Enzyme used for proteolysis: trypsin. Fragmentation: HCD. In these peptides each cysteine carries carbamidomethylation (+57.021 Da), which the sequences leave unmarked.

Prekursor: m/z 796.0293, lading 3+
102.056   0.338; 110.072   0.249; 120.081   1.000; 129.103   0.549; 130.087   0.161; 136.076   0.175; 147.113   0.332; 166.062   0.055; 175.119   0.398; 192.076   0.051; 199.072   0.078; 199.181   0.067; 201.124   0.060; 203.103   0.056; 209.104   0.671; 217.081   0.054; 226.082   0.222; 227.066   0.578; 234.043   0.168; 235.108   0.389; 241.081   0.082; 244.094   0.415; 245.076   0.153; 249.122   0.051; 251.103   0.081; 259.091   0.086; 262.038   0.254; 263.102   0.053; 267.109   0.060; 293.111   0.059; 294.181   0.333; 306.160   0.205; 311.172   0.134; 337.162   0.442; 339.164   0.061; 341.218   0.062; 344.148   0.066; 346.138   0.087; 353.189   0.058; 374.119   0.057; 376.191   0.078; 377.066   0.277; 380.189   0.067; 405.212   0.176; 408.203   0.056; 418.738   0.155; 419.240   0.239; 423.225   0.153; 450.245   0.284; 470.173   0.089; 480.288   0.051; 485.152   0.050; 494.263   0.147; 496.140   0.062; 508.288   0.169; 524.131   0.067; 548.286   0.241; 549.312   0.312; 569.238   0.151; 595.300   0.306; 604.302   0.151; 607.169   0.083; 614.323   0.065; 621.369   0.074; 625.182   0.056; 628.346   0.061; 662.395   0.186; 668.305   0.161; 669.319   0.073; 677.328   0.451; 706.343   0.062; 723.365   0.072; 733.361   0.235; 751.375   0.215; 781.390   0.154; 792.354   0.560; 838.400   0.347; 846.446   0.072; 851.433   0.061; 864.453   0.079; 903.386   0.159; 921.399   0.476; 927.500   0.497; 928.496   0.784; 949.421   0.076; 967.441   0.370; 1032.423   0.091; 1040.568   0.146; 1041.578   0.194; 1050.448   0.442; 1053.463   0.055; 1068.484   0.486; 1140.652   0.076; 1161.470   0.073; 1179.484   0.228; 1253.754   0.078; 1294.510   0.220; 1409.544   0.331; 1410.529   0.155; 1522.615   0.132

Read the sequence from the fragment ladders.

For the precursor at m/z 796.0293 in charge state 3+, the neutral mass is 2385.066 Da.

We read the y series from the C-terminus, starting from water plus a proton (19.018):
y1 175.119: +156.101 = R
y2 306.160: +131.041 = M
y3 419.240: +113.080 = L/I
y4 548.286: +129.046 = E
y5 677.328: +129.042 = E
y6 792.354: +115.026 = D
y7 921.399: +129.045 = E
y8 1050.448: +129.049 = E
y9 1179.484: +129.036 = E
y10 1294.510: +115.026 = D
y11 1409.544: +115.034 = D
y12 1522.615: +113.071 = L/I
Intact peptide (MH+) less the final y ion: 863.46 = residues not identified by this step

From the N-terminus, the b series, with one proton (1.007) as its origin:
b2 244.094: +243.087 = possibly D + Q, or E + N, or G + W
b? 614.323: +370.229 = residues not identified by this step
b? 751.375: +137.052 = H
b? 864.453: +113.078 = L/I

That gives (243.087 Da)(370.229 Da)HLLDDEEEDEELMR; these steps do not settle the rest. L is written for L/I.

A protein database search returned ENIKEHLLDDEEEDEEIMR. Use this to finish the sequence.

243.087 = EN (calculated 243.086)
370.229 = IKE (calculated 370.222)
Whole peptide: calculated 2385.064 Da, measured 2385.066.

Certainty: very strong
Marked peaks: {"102.056": "a1", "110.072": "immonium H", "175.119": "y1", "226.082": "b2-18", "227.066": "b2-17", "244.094": "b2", "306.160": "y2", "339.164": "y5^2+", "344.148": "int(LDD)", "374.119": "int(DEE)", "376.191": "b6^2+", "419.240": "y3", "508.288": "int(IKEH)", "548.286": "y4", "595.300": "b10-18^2+", "604.302": "b10^2+", "614.323": "b5", "677.328": "y5", "733.361": "b6-18", "751.375": "b6", "792.354": "y6", "846.446": "b7-18", "864.453": "b7", "903.386": "y7-18", "921.399": "y7", "1032.423": "y8-18", "1050.448": "y8", "1161.470": "y9-18", "1179.484": "y9", "1294.510": "y10", "1409.544": "y11", "1522.615": "y12"}